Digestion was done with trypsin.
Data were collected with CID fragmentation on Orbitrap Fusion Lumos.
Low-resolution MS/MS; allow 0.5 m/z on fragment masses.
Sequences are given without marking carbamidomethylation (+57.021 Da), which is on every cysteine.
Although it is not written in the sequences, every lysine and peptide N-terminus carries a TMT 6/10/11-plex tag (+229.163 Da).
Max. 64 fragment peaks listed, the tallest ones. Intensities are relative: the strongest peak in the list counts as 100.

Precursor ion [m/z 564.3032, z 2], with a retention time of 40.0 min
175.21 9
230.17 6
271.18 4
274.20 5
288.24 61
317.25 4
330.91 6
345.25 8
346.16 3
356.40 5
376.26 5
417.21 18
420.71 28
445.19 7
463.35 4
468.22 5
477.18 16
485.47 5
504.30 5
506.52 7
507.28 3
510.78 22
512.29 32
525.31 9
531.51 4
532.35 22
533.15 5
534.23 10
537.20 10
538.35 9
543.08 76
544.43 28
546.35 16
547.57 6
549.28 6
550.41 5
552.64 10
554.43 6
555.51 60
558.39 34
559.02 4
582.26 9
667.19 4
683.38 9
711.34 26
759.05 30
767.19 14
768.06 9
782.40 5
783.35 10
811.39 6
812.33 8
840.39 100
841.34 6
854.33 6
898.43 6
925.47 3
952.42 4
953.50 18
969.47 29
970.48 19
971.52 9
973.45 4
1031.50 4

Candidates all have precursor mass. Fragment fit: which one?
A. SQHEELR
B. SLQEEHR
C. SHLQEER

A
b and y ions matched: 15 for A, 6 for B and 5 for C.

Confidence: confident
Explained peaks: y1 (175.21) | y2-17 (271.18) | y2 (288.24) | b1 (317.25) | y3 or a2 (417.21) | b5^2+ (420.71) | b2 (445.19) | y4 (546.35) | a3 (554.43) | prec-18^2+ (555.51) | b3 (582.26) | y5 (683.38) | b4 (711.34) | y6 (811.39) | b5 (840.39) | b5 M+1 (841.34) | a6 (925.47) | b6 (953.50)